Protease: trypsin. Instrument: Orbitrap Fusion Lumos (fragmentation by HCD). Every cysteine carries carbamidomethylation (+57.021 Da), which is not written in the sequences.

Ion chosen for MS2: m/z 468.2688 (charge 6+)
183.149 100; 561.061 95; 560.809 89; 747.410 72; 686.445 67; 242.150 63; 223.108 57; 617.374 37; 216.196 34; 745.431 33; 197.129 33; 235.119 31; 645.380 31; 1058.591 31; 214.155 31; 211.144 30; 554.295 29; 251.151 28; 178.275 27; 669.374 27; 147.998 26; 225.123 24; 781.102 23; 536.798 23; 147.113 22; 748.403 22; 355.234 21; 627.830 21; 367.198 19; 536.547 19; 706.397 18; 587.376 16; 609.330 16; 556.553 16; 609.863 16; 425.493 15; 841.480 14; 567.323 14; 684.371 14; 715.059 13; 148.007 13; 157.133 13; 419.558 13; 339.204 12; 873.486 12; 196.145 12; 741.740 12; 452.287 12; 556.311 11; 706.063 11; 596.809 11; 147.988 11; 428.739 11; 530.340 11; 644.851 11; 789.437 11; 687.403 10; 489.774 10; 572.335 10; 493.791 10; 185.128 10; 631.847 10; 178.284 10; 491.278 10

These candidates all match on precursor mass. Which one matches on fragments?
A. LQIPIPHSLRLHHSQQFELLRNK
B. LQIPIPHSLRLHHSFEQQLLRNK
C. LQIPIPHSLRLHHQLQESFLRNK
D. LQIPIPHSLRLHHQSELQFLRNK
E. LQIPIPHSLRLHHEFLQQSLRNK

It is E, LQIPIPHSLRLHHEFLQQSLRNK. b and y ions matched in the spectrum: 9 for A, 9 for B, 10 for C, 10 for D and 14 for E.

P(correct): 0.99
Peak labels: y18^3 (747.410), b2 (242.150), y5 (617.374), y6 (745.431), a2 (214.155), y16^3 (669.374), b2-NH3 (225.123), y1 (147.113), b3 (355.234), y9^2 (567.323), y17^3 (715.059), internal-QIP (339.204), y7 (873.486), b4 (452.287), y7-NH3^2 (428.739), y4 (530.340), y8^2 (493.791), y10^2 (631.847)